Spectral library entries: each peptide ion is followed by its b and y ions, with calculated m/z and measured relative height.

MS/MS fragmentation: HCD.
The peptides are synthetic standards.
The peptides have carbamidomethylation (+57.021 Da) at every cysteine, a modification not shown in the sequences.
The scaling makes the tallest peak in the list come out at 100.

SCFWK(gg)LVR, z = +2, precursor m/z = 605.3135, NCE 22
(175.119,34.0) "y1"
(248.070,59.0) "b2"
(274.187,23.0) "y2"
(387.271,22.0) "y3"
(395.138,25.0) "b3"
(481.782,23.0) "y6^2"
(561.797,19.0) "y7^2"
(581.218,9.0) "b4"
(629.409,38.0) "y4"
(815.489,52.0) "y5"
(823.356,17.0) "b5"
(936.440,18.0) "b6"
(962.557,100.0) "y6"
(1035.508,35.0) "b7"

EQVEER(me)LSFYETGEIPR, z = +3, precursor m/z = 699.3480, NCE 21
(175.119,1.0) "y1"
(258.108,27.0) "b2"
(272.172,32.0) "y2"
(336.687,18.0) "y6^2"
(357.177,8.0) "b3"
(385.256,15.0) "y3"
(401.209,9.0) "y7^2"
(482.740,33.0) "y8^2"
(486.219,1.0) "b4"
(493.251,12.0) "b8^2"
(514.298,19.0) "y4"
(556.275,13.0) "y9^2"
(566.785,9.0) "b9^2"
(571.320,93.0) "y5"
(599.791,3.0) "y10^2"
(648.317,18.0) "b10^2"
(656.333,2.0) "y11^2"
(672.367,100.0) "y6"
(712.838,33.0) "b11^2"
(741.391,8.0) "y12^2"
(763.362,21.0) "b12^2"
(791.873,4.0) "b13^2"
(801.410,64.0) "y7"
(805.912,20.0) "y13^2"
(856.394,8.0) "b14^2"
(870.434,60.0) "y14^2"
(898.463,2.0) "b7"
(912.936,8.0) "b15^2"
(919.968,96.0) "y15^2"
(964.473,40.0) "y8"
(985.495,6.0) "b8"
(1111.542,17.0) "y9"
(1132.563,11.0) "b9"
(1198.574,7.0) "y10"
(1295.627,5.0) "b10"

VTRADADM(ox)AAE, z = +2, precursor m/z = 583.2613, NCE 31
(148.060,27.0) "y1"
(201.123,1.0) "b2"
(219.098,28.0) "y2"
(290.135,3.0) "y3"
(357.224,2.0) "b3"
(365.180,6.0) "b7^2"
(438.698,100.0) "b8^2"
(474.216,34.0) "b9^2"
(509.735,5.0) "b10^2"
(543.289,5.0) "b5"
(614.326,5.0) "b6"
(729.353,24.0) "b7"
(876.388,24.0) "b8"
(947.425,35.0) "b9"
(965.399,1.0) "y9"
(1018.462,13.0) "b10"

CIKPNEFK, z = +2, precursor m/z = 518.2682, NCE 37
(147.113,47.0) "y1"
(274.122,27.0) "b2"
(294.181,47.0) "y2"
(381.711,6.0) "y6^2"
(402.217,3.0) "b3"
(423.224,8.0) "y3"
(537.267,13.0) "y4"
(613.313,4.0) "b5"
(634.320,100.0) "y5"
(742.355,21.0) "b6"
(762.414,55.0) "y6"
(875.499,3.0) "y7"
(889.424,2.0) "b7"

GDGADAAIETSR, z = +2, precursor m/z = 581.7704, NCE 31
(173.056,18.0) "b2"
(175.119,8.0) "y1"
(230.077,40.0) "b3"
(262.151,7.0) "y2"
(301.114,16.0) "b4"
(363.199,20.0) "y3"
(416.141,12.0) "b5"
(487.178,9.0) "b6"
(492.241,59.0) "y4"
(553.260,4.0) "y11^2"
(558.215,9.0) "b7"
(605.325,88.0) "y5"
(671.299,3.0) "b8"
(676.362,97.0) "y6"
(747.400,68.0) "y7"
(862.427,100.0) "y8"
(933.464,9.0) "y9"
(990.485,11.0) "y10"

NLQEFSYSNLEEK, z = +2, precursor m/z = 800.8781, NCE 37
(147.113,34.0) "y1"
(228.134,100.0) "b2"
(276.155,56.0) "y2"
(356.193,90.0) "b3"
(405.198,49.0) "y3"
(485.235,16.0) "b4"
(518.282,52.0) "y4"
(632.325,41.0) "y5"
(719.357,83.0) "y6"
(882.420,44.0) "y7"
(969.452,61.0) "y8"
(1116.521,42.0) "y9"
(1245.563,23.0) "y10"
(1373.622,6.0) "y11"

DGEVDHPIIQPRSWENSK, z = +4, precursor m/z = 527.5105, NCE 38
(147.113,30.0) "y1"
(173.056,23.0) "b2"
(234.145,20.0) "y2"
(302.098,10.0) "b3"
(348.188,12.0) "y3"
(477.230,3.0) "y4"
(485.597,11.0) "y12^3"
(502.251,12.0) "y8^2"
(531.283,10.0) "y13^3"
(566.281,10.0) "y9^2"
(569.625,3.0) "y14^3"
(602.648,7.0) "y15^3"
(622.823,30.0) "y10^2"
(645.662,2.0) "y16^3"
(679.365,18.0) "y11^2"
(727.891,100.0) "y12^2"
(750.342,4.0) "y6"
(796.421,3.0) "y13^2"
(1003.496,27.0) "y8"
(1131.554,11.0) "y9"
(1244.638,16.0) "y10"
(1454.775,3.0) "y12"

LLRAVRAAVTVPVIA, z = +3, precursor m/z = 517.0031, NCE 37
(203.139,28.0) "y2"
(355.245,1.0) "b6^2"
(383.277,2.0) "b3"
(426.282,2.0) "b8^2"
(475.817,4.0) "b9^2"
(526.340,40.0) "b10^2"
(553.382,2.0) "b5"
(575.875,100.0) "b11^2"
(624.401,74.0) "b12^2"
(673.935,63.0) "b13^2"
(1150.742,1.0) "b11"